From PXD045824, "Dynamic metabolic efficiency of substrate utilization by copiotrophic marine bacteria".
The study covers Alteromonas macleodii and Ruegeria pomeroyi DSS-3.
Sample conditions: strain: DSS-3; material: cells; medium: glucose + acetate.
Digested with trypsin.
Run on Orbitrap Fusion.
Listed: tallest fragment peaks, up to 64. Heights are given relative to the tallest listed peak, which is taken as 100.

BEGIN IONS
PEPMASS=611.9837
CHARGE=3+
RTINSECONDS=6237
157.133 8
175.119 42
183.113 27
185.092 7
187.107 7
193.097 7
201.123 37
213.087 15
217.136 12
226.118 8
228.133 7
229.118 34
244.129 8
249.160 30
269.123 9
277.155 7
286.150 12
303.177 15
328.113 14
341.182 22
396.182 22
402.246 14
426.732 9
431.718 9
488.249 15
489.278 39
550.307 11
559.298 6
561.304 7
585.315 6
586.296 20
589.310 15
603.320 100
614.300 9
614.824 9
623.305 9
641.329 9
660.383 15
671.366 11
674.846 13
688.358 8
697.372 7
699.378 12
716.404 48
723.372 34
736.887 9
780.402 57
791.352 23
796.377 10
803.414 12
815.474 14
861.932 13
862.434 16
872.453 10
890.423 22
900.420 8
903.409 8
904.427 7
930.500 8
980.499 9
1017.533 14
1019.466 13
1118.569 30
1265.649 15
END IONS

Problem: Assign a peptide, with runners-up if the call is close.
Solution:
1. LDPDKFTSDVLNSVQR (very high)

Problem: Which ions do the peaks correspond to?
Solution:
- y1, 175.119
- internal-DP-CO, 185.092
- internal-SV, 187.107
- a2, 201.123
- internal-DP, 213.087
- internal-LN, 228.133
- b2, 229.118
- internal-DK, 244.129
- y2-NH3, 286.150
- y2, 303.177
- internal-DPD, 328.113
- internal-PDK, 341.182
- y3, 402.246
- internal-PDKF, 488.249
- y4, 489.278
- y5-H2O, 585.315
- y5-NH3, 586.296
- y5, 603.320
- y12++, 697.372
- y6-NH3, 699.378
- y6, 716.404
- y14++, 803.414
- y7, 815.474
- y8, 930.500
- y9, 1017.533
- b9, 1019.466
- y10, 1118.569
- y11, 1265.649

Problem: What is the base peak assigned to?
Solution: Peak at m/z 603.320, assigned y5: the last 5 residues (NSVQR), charge 1+.